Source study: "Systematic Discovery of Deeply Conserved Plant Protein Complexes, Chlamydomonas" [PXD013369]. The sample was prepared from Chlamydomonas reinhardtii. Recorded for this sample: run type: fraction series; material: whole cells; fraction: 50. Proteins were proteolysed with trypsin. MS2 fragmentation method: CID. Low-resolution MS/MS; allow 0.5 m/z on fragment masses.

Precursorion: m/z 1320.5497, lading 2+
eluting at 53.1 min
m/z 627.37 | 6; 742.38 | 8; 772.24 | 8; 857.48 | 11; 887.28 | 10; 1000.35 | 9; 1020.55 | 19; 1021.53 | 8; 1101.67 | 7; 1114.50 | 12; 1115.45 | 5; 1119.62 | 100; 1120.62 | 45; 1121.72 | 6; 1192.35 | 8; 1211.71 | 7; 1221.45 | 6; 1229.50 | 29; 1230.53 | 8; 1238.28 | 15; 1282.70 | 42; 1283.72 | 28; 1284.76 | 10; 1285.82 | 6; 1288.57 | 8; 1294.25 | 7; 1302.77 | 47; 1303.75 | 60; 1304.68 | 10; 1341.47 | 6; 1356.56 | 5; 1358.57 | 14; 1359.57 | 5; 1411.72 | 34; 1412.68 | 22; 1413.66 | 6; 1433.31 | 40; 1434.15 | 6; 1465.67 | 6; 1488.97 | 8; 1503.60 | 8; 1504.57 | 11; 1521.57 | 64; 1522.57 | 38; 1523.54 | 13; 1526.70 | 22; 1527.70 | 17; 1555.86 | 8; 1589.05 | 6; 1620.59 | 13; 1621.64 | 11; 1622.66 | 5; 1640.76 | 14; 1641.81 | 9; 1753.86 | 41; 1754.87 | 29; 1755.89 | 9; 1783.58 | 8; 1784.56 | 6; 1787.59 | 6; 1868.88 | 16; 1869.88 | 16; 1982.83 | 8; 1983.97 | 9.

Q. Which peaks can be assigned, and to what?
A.
b7+ 627.37
b8+ 742.38
y6+ 772.24
b9+ 857.48
y7+ 887.28
y8+ 1000.35
b10+ 1020.55
b10+ 13C 1021.53
b11-H2O+ 1101.67
y9+ 1114.50
y9+ 13C 1115.45
b11+ 1119.62
b11+ 13C 1120.62
y10+ 1229.50
y10+ 13C 1230.53
b22++ 1238.28
b12+ 1282.70
b12+ 13C 1283.72
y11-NH3+ 1341.47
y11+ 1358.57
y11+ 13C 1359.57
b13+ 1411.72
b13+ 13C 1412.68
y12-H2O+ 1503.60
y12-NH3+ 1504.57
y12+ 1521.57
y12+ 13C 1522.57
b14+ 1526.70
b14+ 13C 1527.70
y13+ 1620.59
y13+ 13C 1621.64
b15+ 1640.76
b15+ 13C 1641.81
b16+ 1753.86
b16+ 13C 1754.87
y14+ 1783.58
y14+ 13C 1784.56
b17+ 1868.88
b17+ 13C 1869.88
b18+ 1982.83
b18+ 13C 1983.97

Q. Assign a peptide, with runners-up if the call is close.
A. KGLSAGLDDYVYEDNLDNDDDFM[Oxidation]
Probability correct: 0.99

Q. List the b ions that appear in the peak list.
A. b7, b8, b9, b10, b11, b12, b13, b14, b15, b16, b17, b18 and b22.